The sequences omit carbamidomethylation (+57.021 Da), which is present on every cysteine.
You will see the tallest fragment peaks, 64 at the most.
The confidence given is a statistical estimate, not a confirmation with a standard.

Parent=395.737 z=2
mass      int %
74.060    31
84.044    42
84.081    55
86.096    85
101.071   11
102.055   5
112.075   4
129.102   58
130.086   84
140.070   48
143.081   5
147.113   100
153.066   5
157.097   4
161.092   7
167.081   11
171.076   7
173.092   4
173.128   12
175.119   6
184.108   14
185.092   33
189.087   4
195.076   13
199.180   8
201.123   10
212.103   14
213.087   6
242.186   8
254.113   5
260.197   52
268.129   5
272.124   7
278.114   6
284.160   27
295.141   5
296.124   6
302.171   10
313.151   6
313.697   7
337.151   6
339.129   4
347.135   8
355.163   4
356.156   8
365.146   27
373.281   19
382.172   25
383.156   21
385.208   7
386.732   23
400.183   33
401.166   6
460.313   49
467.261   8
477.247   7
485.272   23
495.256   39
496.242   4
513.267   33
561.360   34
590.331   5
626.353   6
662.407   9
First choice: QTTSLIK
Probability correct: 99%
Formula: C34H63N9O12 | Intensity explained: 68% | Measured neutral mass: 789.459 Da | Order not fixed by the main ion series: none
Peak labels:
y1 147.113
imm(L/I) 86.096
y1-NH3 130.086
y1-H2O 129.102
imm(K-NH3) 84.081
y2 260.197
y4 460.313
imm(Q-NH3) 84.044
y5 561.360
b5-H2O 513.267
b4-H2O 400.183
imm(T) 74.060
TSL-H2O internal 284.160
precursor-H2O++ 386.732
y3 373.281
b2-H2O 212.103
SL-CO internal 173.128
a1 101.071
SL internal 201.123
TSL internal 302.171
y6 662.407
y2-H2O 242.186
TS-CO internal 161.092
TS-H2O internal 171.076
b4-NH3 401.166
b2-NH3 213.087
b3-H2O 313.151
b6-H2O 626.353
TS internal 189.087

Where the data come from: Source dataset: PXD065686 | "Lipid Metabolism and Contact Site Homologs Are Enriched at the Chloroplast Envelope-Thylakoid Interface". Sample from Lathyrus oleraceus. Recorded for this sample: material: chloroplast membrane fraction; extract: sucrose gradient membrane fraction, in-gel tryptic digest. Enzyme: trypsin. Data acquired on Orbitrap Eclipse.